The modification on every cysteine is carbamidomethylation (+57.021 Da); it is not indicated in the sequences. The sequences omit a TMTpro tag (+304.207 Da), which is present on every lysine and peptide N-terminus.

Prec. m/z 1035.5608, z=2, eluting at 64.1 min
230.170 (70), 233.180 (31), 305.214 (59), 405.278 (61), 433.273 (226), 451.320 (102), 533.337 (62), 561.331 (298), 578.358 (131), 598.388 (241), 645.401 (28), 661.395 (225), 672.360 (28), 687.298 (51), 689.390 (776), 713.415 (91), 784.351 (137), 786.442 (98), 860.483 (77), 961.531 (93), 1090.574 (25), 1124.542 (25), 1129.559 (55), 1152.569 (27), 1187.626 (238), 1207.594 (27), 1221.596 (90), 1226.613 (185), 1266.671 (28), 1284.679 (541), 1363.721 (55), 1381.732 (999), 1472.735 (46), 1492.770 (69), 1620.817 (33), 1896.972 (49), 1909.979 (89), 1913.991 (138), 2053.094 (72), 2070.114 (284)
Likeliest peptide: QQQPPPETFDFK - very strong, 99%
Mods: only the fixed ones; Intensity explained: 81%; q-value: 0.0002; Precursor neutral mass: 2069.107 Da; Order not shown by the fragments: none
Peak annotations: y1 (451.320), y2 (598.388), y3 (713.415), y4 (860.483), y5 (961.531), y6 (1090.574), y7 (1187.626), y8 (1284.679), y9 (1381.732), b1 (433.273), b2 (561.331), b3 (689.390), b4 (786.442), b10 (1472.735), y8-H2O (1266.671), y9-H2O (1363.721), y10-NH3 (1492.770), y11-NH3 (1620.817), b3-NH3 (672.360), a1 (405.278), a2 (533.337), a3 (661.395), prec (2070.114), PPETFD internal (687.298), whole tag (305.214)

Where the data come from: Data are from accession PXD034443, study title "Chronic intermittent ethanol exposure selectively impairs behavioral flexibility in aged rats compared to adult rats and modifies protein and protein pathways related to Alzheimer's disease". The sample derives from Rattus norvegicus. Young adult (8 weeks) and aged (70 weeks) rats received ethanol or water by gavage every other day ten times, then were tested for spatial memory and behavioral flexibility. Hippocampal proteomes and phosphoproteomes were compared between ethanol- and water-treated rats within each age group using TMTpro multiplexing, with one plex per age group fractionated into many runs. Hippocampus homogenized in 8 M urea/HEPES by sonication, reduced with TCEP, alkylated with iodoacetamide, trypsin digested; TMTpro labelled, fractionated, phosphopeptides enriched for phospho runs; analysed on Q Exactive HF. Conditions of this sample: material: hippocampus; time: young adult (8 weeks old at start); tmt mix: ethanol gavage and water gavage rats; fraction: 22. The proteins underwent trypsin digestion. Mass spectrometer: Q Exactive HF.